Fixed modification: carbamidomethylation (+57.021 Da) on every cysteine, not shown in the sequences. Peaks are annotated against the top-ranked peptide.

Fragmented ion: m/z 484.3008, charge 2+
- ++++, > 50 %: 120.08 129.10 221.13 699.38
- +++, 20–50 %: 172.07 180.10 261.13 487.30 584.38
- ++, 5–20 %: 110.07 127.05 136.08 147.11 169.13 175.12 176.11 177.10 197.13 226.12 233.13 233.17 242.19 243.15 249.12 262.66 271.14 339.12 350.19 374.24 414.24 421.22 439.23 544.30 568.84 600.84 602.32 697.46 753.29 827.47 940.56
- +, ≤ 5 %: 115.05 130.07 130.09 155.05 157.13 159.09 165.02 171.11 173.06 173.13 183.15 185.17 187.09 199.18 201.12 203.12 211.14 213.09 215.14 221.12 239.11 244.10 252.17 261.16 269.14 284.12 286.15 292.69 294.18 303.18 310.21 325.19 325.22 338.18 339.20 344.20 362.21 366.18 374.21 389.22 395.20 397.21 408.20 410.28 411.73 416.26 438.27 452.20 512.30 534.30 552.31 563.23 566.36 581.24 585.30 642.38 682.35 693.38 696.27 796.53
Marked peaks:
y1	147.11
y4	374.24
y6	584.38
y6^2	292.69
y7	697.46
y8	796.53
b2	172.07
b3	271.14
y1-18	129.10
y1-17	130.09
y2-18	242.19
b2-17	155.05
a3	243.15
Candidate: GNVLPIGGLK - probable, 90%
Modifications: none
Elemental formula: C44H78N12O12
Calculated mass: 966.5862 Da
Precursor error: +0.9 ppm
Share of listed intensity explained: 21%
Backbone bonds with an ion: 5 of 9
From protein: Lon protease (lon, A0A857DM85)
Neutral mass: 966.587 Da
Stretches of unproven order: G1-N2, P5-I6, G7-L9
Apparently also in the isolation window: TFLM[Oxidation]LKPDAIQR [z=3] - y1 175.12, b2 249.12, y2 303.18, b3 362.21, y3 416.26, y4 487.30, y5 602.32, y6 699.38, y7 827.47, y8 940.56

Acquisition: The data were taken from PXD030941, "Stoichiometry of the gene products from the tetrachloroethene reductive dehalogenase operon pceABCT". Sample from Dehalobacter restrictus. The digesting enzyme was trypsin. Instrument: Orbitrap Exploris 480 (fragmentation by HCD).